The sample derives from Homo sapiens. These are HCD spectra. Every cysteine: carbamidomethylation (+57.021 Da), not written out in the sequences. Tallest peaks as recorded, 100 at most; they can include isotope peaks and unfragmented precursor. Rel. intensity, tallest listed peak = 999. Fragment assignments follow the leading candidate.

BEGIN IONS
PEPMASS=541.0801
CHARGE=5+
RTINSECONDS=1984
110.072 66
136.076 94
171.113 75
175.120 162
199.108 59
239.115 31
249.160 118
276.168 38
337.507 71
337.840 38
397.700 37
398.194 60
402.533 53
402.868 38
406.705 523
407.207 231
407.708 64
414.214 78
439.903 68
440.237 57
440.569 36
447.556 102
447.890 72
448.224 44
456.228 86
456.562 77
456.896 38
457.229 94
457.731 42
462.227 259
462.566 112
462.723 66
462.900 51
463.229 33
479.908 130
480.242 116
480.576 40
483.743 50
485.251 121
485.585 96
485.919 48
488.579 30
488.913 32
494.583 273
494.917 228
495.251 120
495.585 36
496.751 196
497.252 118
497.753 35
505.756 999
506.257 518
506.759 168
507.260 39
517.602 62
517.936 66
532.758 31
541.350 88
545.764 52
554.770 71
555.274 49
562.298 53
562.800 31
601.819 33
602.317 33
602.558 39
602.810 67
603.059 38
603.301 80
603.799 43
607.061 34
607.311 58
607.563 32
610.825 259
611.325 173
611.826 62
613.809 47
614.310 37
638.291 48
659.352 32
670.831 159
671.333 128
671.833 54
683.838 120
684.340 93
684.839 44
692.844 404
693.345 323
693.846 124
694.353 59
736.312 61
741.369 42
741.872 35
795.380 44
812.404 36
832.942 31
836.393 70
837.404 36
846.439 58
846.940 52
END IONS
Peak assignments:
- 175.120: y1
- 812.404: y7
- 406.705: y7++
- 457.229: y8++
- 505.756: y9++
- 337.507: y9+++
- 562.298: y10++
- 610.825: y11++
- 659.352: y12++
- 439.903: y12+++
- 414.214: b3
- 836.393: b7
- 496.751: b8++
- 613.809: b10++
- 692.844: b12++
- 462.227: b12+++
- 741.369: b13++
- 494.583: b13+++
- 846.439: b15++
- 795.380: y7-NH3
- 397.700: y7-H2O++
- 398.194: y7-NH3++
- 601.819: y11-H2O++
- 683.838: b12-H2O++
- 249.160: a2
- 171.113: internal PT-CO
- 199.108: internal PT
- 239.115: internal HT
- 638.291: internal PGPDRD
- 110.072: imm H
- 136.076: imm Y
- 337.840: y9+++ isotope
- 407.207: y7++ isotope
- 407.708: y7++ 2nd isotope
- 440.237: y12+++ isotope
- 440.569: y12+++ 2nd isotope
- 457.731: y8++ isotope
- 494.917: b13+++ isotope
- 495.251: b13+++ 2nd isotope
- 495.585: b13+++ 3rd isotope
- 497.252: b8++ isotope
- 497.753: b8++ 2nd isotope
- 506.257: y9++ isotope
- 506.759: y9++ 2nd isotope
- 507.260: y9++ 3rd isotope
- 562.800: y10++ isotope
- 602.317: y11-H2O++ isotope
- 611.325: y11++ isotope
- 611.826: y11++ 2nd isotope
- 614.310: b10++ isotope
- 684.340: b12-H2O++ isotope
- 684.839: b12-H2O++ 2nd isotope
- 693.345: b12++ isotope
- 693.846: b12++ 2nd isotope
- 694.353: b12++ 3rd isotope
- 741.872: b13++ isotope
- 846.940: b15++ isotope
Top candidate: YLHTSFSRPHTGPPLPTPGPDRDR
Conf.: very strong
Could also be: -
Modifications: none; Elemental formula: C120H181N37O35; Calculated mass: 2700.3521 Da; Mass error: +4.4 ppm; Explained intensity: 73%; Protein: Carbohydrate sulfotransferase 12 (CHST12, Q9NRB3); Protein positions: 35-58; Organism: Homo sapiens; Measured neutral mass: 2700.364 Da; Order not fixed by the main ion series: Y1-H3, T4-S7, P9-H10, T11-G12, P18-D23